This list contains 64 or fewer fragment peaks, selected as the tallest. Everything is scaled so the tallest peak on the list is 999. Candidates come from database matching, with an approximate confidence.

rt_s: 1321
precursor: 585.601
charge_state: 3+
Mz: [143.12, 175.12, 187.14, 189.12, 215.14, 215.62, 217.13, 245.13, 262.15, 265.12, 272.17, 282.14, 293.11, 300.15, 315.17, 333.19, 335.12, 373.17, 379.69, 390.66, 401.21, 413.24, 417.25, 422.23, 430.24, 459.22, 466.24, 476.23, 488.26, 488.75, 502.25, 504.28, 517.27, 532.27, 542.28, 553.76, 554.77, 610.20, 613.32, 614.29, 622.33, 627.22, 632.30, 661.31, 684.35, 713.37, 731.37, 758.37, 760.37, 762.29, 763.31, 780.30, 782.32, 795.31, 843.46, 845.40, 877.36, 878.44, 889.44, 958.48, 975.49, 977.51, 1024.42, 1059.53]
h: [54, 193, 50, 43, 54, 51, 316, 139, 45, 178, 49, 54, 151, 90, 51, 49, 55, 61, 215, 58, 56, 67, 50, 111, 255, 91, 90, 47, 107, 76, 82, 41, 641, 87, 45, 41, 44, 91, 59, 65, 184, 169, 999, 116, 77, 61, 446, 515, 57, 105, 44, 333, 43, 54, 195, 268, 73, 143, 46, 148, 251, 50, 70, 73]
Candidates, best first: {"(ac)-YEDSDKPFVDSPASR": "80%", "YEDSDK(ac)PFVDSPASR": "15%"}
Protein match: Pre-mRNA cleavage complex 2 protein Pcf11 (PCF11, O94913); Organism: Homo sapiens; Observed mass: 1753.781 Da
Fragment matches for the first candidate: 175.12 -> y1+ | 215.62 -> y4++ | 217.13 -> int. PF-CO | 245.13 -> int. PF | 262.15 -> y2+ | 333.19 -> y3+ | 335.12 -> b2+ | 390.66 -> b6++ | 430.24 -> y4+ | 459.22 -> int. PFVD | 517.27 -> y5+ | 614.29 -> y6-H2O+ | 632.30 -> y6+ | 731.37 -> y7+ | 762.29 -> b6-H2O+ | 780.30 -> b6+ | 782.32 -> b14-NH3++ | 877.36 -> b7+ | 975.49 -> y9+ | 1024.42 -> b8+

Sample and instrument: Taxonomy: Homo sapiens. Conditions of this sample: run type: fraction series; strain: Jurkat; material: cell lysate; extract: ubiquitinated peptides (COFRADIC enrichment); method: Q Exactive. Proteolytic enzyme: trypsin. Fragmentation by HCD.